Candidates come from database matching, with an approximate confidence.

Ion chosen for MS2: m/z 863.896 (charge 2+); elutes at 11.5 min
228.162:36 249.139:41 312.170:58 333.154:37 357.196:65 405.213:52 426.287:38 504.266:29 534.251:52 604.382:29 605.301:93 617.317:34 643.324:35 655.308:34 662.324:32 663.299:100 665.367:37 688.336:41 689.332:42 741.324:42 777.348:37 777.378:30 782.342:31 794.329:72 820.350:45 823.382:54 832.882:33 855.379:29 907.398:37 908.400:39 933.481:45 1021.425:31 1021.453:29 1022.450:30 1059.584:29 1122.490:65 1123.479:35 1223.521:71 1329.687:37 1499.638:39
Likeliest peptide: [+57.0215]-VAEFTTNLMEEEEK
P(correct): 30%
Measured neutral mass: 1725.777 Da
Peak annotations: 605.301 [b5] | 794.329 [y6] | 1122.490 [y9] | 534.251 [y4] | 933.481 [b8] | 741.324 [y12-H2O 2+] | 688.336 [b6-H2O] | 1499.638 [y12] | 908.400 [y7 M+1] | 907.398 [y7] | 777.348 [y13-NH3 2+] | 1022.450 [y8 M+1] | 855.379 [p-NH3 2+] | 1021.453 [y8]

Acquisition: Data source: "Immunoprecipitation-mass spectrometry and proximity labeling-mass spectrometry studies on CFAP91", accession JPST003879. The sample was sourced from Mus musculus. Experimental condition: method: nanoLC-MS/MS, timsTOF Pro. Proteolysis: trypsin.